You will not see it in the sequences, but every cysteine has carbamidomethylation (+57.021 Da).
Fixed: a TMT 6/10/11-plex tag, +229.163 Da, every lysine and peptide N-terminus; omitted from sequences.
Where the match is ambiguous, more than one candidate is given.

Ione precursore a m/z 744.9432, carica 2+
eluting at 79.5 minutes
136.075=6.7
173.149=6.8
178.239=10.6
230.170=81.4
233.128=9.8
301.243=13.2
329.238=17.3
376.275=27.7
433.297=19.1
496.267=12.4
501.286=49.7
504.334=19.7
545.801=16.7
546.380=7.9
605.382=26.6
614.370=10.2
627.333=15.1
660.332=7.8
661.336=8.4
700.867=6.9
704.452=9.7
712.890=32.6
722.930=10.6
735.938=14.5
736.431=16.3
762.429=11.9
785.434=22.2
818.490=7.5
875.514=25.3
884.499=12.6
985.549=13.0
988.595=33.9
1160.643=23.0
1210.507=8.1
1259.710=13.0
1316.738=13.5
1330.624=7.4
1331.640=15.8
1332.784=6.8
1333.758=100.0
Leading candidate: VGDLGNVTAGK
Assignment confidence: very high
Mods: only the fixed ones | Precursor error: +0.3 ppm | Matched intensity: 57% | Peptide ends: one end was not made by the enzyme | Stretches of unproven order: G2-D3
Assigned peaks: cleaved tag at 230.170 | a1 at 301.243 | b1 at 329.238 | y1 at 376.275 | y2 at 433.297 | b3 at 501.286 | y3 at 504.334 | y4 at 605.382 | b4 at 614.370 | y5 at 704.452 | parent-H2O++ at 735.938 | parent-NH3++ at 736.431 | b6 at 785.434 | y6 at 818.490 | y7 at 875.514 | b7 at 884.499 | b8 at 985.549 | y8 at 988.595 | y10 at 1160.643

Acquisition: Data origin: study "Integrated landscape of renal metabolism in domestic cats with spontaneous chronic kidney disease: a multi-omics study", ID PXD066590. The sample was prepared from Felis catus. Sample details: material: kidney cortex. Digestion was done with trypsin. Mass spectrometer used: Orbitrap Fusion Lumos.